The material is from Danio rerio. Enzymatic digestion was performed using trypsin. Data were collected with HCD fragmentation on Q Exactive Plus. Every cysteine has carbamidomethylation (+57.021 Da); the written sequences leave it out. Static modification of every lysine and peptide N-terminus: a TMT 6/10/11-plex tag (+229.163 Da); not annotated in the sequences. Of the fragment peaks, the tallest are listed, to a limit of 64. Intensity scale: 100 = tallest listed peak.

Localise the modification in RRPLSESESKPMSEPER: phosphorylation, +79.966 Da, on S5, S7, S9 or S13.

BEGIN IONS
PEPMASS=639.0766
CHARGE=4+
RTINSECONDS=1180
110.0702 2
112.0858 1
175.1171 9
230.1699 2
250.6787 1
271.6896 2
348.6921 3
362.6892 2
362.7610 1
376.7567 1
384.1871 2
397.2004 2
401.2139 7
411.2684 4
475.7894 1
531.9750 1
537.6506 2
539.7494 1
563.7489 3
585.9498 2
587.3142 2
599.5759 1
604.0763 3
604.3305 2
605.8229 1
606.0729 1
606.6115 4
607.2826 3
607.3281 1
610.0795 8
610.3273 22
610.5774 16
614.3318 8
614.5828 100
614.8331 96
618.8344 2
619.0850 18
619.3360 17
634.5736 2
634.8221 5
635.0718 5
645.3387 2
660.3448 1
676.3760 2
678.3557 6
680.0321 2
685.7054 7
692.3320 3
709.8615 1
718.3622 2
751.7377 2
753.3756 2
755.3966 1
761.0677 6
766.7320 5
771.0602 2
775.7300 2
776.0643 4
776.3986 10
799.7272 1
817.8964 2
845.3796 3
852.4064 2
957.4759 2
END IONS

Site assignment: S5 (RRPLS[+79.9663]ESESKPMSEPER). Modification at S5 explains y(11)++ at 753.3756 and y(12)++ at 817.8964; modification at S7 does not. y(9)++ at 645.3387, y(11)++ at 753.3756 and y(12)++ at 817.8964 will fit S5 but will not fit S9. Localization to S5 is in line with y(9)++ at 645.3387, y(11)++ at 753.3756 and y(7)+ at 845.3796; localization to S13 is not.

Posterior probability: 99%
Assignments:
| m/z | ion |
|---|---|
| 112.0858 | imm(R-NH3) |
| 175.1171 | y(1)+ |
| 230.1699 | intact tag |
| 271.6896 | b(2)++ |
| 376.7567 | b(4)++ |
| 384.1871 | y(3)-NH3+ |
| 401.2139 | y(3)+ |
| 411.2684 | b(5)-H3PO4++ |
| 475.7894 | b(6)-H3PO4++ |
| 614.5828 | precursor-H3PO4++++ |
| 614.8331 | precursor-H3PO4++++ 13C |
| 634.5736 | precursor-H2O++++ |
| 634.8221 | precursor-NH3++++ |
| 635.0718 | precursor-NH3++++ 13C |
| 645.3387 | y(9)++ |
| 709.8615 | y(10)++ |
| 718.3622 | b(14)+++ |
| 753.3756 | y(11)++ |
| 817.8964 | y(12)++ |
| 845.3796 | y(7)+ |
| 852.4064 | y(13)-H3PO4++ |
| 957.4759 | y(15)-H3PO4++ |